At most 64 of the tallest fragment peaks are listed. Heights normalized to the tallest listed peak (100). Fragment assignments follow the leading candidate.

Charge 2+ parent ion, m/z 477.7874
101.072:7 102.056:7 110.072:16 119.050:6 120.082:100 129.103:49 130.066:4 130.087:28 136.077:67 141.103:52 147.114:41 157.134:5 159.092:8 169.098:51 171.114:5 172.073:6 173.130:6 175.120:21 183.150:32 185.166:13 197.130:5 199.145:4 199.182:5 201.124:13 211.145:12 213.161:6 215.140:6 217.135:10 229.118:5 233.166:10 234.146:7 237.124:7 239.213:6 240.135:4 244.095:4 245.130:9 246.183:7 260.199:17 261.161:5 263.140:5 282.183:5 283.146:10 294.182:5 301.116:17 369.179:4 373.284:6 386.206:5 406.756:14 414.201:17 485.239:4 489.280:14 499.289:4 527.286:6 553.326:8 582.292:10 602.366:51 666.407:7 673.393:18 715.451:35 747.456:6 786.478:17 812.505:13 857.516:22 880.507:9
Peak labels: {"a2": 141.103, "b2": 169.098, "y1-H2O": 129.103, "y1": 147.114, "y1-NH3": 130.087, "y8": 857.516, "y6": 673.393, "y2": 260.199, "y7": 786.478, "internal-GNE": 301.116, "internal-IGNE": 414.201, "b6": 582.292, "immonium E": 102.056, "y3": 373.284, "b3": 282.183}
Hits:
1. PAIGNEILK: 99%
Chemical formula: C43H75N11O13
Error: +5.9 ppm
Peptide ends: one end was not made by the enzyme

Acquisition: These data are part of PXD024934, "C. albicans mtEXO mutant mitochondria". Species of origin: Candida albicans. Sample conditions: material: isolated mitochondria; extract: FASP trypsin digest. Proteins were subjected to digestion with trypsin. MS/MS on LTQ Orbitrap Elite, fragmentation by HCD.